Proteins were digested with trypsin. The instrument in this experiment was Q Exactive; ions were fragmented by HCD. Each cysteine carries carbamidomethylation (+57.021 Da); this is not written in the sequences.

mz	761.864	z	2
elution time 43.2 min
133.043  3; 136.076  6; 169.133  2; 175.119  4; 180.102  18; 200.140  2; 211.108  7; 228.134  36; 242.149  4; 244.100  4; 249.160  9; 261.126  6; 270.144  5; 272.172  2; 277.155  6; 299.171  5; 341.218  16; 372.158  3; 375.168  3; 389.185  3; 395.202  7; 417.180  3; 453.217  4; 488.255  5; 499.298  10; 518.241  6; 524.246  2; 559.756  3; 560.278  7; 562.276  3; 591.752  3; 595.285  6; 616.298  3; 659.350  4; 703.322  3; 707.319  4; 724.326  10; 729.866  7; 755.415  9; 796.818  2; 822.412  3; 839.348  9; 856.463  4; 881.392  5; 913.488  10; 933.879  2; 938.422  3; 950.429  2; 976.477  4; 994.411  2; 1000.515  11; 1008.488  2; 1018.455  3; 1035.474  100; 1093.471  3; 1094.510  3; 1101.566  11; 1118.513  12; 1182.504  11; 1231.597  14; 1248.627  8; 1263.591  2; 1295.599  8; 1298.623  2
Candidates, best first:
#1 VQIM[+15.9949]PVDEAEGYR: near certain, 99%
Formula: C65H103N17O23S | Calculated monoisotopic mass: 1521.7133 Da | Intensity explained: 62% | Bond coverage: 10 of 12 | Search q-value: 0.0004 | Stretches of unproven order: V1-Q2, G11-Y12
Annotated peaks:
| m/z | ion |
|---|---|
| 136.08 | Imm-Y |
| 175.12 | y1 |
| 200.14 | a2 |
| 211.11 | b2-NH3 |
| 228.13 | b2 |
| 242.15 | int. QI |
| 261.13 | int. IM[+15.9949] |
| 341.22 | b3 |
| 389.19 | int. QIM[+15.9949] |
| 395.20 | y3 |
| 488.26 | b4 |
| 518.24 | y9++ |
| 524.25 | y4 |
| 559.76 | y10-CH4SO++ |
| 591.75 | y10++ |
| 595.29 | y5 |
| 703.32 | y12-H2O++ |
| 724.33 | y6 |
| 729.87 | precursor-CH4SO++ |
| 839.35 | y7 |
| 938.42 | y8 |
| 1018.46 | y9-NH3 |
| 1035.47 | y9 |
| 1118.51 | y10-CH4SO |
| 1182.50 | y10 |
| 1231.60 | y11-CH4SO |
| 1295.60 | y11 |